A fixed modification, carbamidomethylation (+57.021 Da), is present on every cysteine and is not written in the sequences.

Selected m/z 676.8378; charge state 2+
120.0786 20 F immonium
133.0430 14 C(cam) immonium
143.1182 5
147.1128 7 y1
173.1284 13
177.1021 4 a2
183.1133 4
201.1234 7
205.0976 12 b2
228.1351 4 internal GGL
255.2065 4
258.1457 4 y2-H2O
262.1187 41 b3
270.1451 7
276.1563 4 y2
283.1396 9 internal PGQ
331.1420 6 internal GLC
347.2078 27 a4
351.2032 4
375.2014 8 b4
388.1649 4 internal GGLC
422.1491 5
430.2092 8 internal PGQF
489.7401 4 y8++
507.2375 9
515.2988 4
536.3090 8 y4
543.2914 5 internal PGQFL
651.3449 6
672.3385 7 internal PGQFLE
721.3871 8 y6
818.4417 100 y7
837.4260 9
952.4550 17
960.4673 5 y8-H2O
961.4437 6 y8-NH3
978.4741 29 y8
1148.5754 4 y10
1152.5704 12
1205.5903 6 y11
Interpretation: FGGLCPGQFLEK (confidence 0.99)
PTMs: only the fixed ones
Elemental formula: C62H93N15O17S
Theoretical neutral mass: 1351.6595 Da
Matched intensity: 77%
Backbone bonds with an ion: 9 of 11
Protein: TNT domain-containing protein (SMACR_01206, A0A8S8ZUK3)
Protein positions: 100-111
Measured neutral mass: 1351.661 Da

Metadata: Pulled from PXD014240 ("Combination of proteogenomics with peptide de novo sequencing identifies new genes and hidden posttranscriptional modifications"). Biological source: Sordaria macrospora. Mycelium ground in liquid nitrogen, buffer extraction, ethanol precipitation, trypsin or GluC digestion; fractionated peptides on Ultimate 3000 nanoLC with Q Exactive HF, or unfractionated on Orbitrap Fusion Lumos for label-free quantification and PRM; PEAKS searches. Sample details: strain: R19027 (wild type); genotype: wild type; genome: PRJNA391581; material: mycelium; time: 7 days; medium: BMM liquid medium; method: trypsin digestion, pH 8. Protease for the digest: trypsin.